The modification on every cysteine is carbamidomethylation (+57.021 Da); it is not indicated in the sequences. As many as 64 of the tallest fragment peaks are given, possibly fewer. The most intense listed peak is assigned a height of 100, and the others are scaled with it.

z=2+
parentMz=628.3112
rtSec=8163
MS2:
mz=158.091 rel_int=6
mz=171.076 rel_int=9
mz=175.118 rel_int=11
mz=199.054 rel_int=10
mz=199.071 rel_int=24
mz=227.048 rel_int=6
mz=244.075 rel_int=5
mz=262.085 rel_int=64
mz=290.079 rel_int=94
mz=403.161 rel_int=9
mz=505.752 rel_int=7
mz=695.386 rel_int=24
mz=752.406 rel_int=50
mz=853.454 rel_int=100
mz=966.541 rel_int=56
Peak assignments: y1 +R at 175.12 | y5 at 695.39 | y6 +G at 752.41 | y7 +T at 853.45 | y8 +I at 966.54 | b2 +CE at 290.08 | b3 +I at 403.16 | y1-NH3 at 158.09 | a2 at 262.09
ID: CEITGPYFIR
Probability: 99%
Chemical formula: C57H86N14O16S
Calculated monoisotopic mass: 1254.6067 Da
Error: +0.9 ppm
Precursor neutral mass: 1254.608 Da
Order taken from the database: C1-E2, P6-I9

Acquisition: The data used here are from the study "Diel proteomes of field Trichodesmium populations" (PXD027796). Experimental condition: organism: Trichodesmium; material: colonies of mixed morphology; setting: open ocean surface, subtropical Atlantic; extract: SDS protein extract, tryptic digest. Digest: trypsin. Data acquired on Q Exactive HF.